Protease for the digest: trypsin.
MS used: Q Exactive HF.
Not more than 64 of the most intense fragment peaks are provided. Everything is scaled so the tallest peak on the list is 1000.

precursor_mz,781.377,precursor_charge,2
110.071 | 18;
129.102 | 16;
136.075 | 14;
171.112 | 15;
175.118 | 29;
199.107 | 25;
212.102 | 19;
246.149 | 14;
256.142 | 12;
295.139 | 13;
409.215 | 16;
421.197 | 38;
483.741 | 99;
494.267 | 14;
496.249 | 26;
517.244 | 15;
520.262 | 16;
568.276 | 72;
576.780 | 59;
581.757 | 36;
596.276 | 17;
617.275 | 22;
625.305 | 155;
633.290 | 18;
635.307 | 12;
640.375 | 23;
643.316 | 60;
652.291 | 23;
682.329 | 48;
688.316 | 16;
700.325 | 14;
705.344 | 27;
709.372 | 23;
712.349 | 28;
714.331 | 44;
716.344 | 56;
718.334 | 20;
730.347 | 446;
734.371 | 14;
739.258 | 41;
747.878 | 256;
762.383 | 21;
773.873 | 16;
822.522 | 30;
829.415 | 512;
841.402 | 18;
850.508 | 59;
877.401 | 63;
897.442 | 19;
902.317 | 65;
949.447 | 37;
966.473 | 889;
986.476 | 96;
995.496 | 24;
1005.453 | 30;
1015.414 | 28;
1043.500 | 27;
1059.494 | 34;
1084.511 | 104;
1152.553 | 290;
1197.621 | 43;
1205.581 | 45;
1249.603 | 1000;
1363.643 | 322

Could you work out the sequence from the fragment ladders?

In neutral form, the 2+ precursor at m/z 781.377 has a mass of 1560.739 Da.

y ladder from the C-terminus, baseline water + proton = 19.018:
y1 175.118: +156.100 = R
y3 409.215: +234.097 = possibly A + Y, or F + S, or H + P
y4 496.249: +87.034 = S
y5 643.316: +147.067 = F
y6 730.347: +87.031 = S
y7 829.415: +99.068 = V
y8 966.473: +137.058 = H
y9 1152.553: +186.080 = W
y10 1249.603: +97.050 = P
y11 1363.643: +114.040 = N
Intact peptide (MH+) less the final y ion: 198.10 = possibly P + T

Here is the b series, read from the N-terminus and starting from a proton (1.007):
b2 199.107: +198.100 = possibly P + T
b? 596.276: +397.169 = an unassigned stretch

These steps get as far as <198.100>NPWHVSFS<234.097>R, leaving the gaps open.

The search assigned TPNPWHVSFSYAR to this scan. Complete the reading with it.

198.100: TP, 198.100 by calculation
234.097: YA, 234.100 by calculation
Calculated mass 1560.747 Da; observed 1560.739 Da.

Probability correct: 0.99
Peak labels: 175.12 = y1, 409.22 = y3, 496.25 = y4, 643.32 = y5, 730.35 = y6, 829.42 = y7, 966.47 = y8, 483.74 = y8^2, 1152.55 = y9, 576.78 = y9^2, 1249.60 = y10, 625.31 = y10^2, 1363.64 = y11, 682.33 = y11^2, 199.11 = b2, 596.28 = b5, 949.45 = y8-17, 295.14 = b3-18, 171.11 = a2, 212.10 = int. PN, 421.20 = int. PWH, 520.26 = int. PWHV, 110.07 = Imm-H, 136.08 = Imm-Y